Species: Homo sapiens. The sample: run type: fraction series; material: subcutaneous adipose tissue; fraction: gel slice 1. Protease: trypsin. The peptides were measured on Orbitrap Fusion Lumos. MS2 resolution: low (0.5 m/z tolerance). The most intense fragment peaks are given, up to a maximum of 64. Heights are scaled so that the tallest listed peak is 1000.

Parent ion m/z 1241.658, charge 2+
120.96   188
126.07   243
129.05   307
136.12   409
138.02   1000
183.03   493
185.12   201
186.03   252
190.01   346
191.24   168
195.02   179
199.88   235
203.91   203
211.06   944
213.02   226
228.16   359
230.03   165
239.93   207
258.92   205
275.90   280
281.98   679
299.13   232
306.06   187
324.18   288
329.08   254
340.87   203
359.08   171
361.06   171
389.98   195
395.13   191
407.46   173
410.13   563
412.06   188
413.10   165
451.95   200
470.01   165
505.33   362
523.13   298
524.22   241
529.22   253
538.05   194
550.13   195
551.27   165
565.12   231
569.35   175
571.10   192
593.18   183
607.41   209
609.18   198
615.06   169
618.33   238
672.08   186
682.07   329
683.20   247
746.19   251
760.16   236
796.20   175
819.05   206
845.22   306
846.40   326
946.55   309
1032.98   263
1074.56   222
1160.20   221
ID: LPLAQSADYGTNLQTVQLFM[Oxidation]KK (probable, 90%)
Modifications: oxidation on M20
Formula: C111H180N28O34S
Matched intensity: 25%
Bonds covered: 7 of 21
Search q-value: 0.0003
Protein match: Spectrin beta chain, erythrocytic (SPTB, P11277)
Residues whose order the peaks leave open: L1-P2, S6-D8, Y9-Q17, F19-K22
Annotation:
mz,ion
569.35,y4
682.07,y5
211.06,b2
324.18,b3
395.13,b4
523.13,b5
796.20,b8
129.05,y1-H2O
306.06,b3-H2O
505.33,b5-H2O
593.18,b6-NH3
183.03,a2
136.12,imm Y